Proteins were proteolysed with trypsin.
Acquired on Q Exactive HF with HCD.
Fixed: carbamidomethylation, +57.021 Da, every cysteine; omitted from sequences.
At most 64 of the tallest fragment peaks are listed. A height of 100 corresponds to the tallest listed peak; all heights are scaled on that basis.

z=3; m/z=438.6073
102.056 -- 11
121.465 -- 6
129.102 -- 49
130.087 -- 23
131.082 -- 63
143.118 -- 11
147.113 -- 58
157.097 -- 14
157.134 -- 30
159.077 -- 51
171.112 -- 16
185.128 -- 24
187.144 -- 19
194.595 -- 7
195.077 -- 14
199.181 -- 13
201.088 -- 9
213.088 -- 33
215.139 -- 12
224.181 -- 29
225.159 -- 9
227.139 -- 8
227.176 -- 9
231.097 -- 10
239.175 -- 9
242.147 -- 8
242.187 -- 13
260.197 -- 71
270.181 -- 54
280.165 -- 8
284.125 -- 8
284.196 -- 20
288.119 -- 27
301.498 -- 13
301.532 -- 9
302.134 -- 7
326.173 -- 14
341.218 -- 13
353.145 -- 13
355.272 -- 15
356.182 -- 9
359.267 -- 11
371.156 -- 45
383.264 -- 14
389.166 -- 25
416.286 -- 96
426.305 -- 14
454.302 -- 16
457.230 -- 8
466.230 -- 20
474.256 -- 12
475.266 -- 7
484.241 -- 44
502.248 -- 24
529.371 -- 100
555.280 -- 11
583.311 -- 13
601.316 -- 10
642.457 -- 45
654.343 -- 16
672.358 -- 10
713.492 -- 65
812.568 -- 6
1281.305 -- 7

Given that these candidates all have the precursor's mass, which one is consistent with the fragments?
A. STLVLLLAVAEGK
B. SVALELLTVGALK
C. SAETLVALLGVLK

Candidate C, SAETLVALLGVLK.

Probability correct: 0.99
Fragment matches: [(147.113, "y1"), (260.197, "y2"), (359.267, "y3"), (416.286, "y4"), (529.371, "y5"), (642.457, "y6"), (713.492, "y7"), (812.568, "y8"), (159.077, "b2"), (288.119, "b3"), (389.166, "b4"), (502.248, "b5"), (601.316, "b6"), (672.358, "b7"), (129.102, "y1-18"), (130.087, "y1-17"), (242.187, "y2-18"), (371.156, "b4-18"), (484.241, "b5-18"), (583.311, "b6-18"), (654.343, "b7-18"), (131.082, "a2"), (474.256, "a5"), (143.118, "internal VA-28"), (157.097, "internal GV"), (157.134, "internal AL-28"), (171.112, "internal VA"), (185.128, "internal AL"), (187.144, "internal TL-28"), (199.181, "internal LL-28"), (201.088, "internal AE"), (213.088, "internal ET-18"), (215.139, "internal TL"), (227.176, "internal LL"), (231.097, "internal ET"), (270.181, "internal LGV"), (284.125, "internal AET-18"), (284.196, "internal LVA"), (302.134, "internal AET"), (383.264, "internal LLGV"), (102.056, "Imm-E")]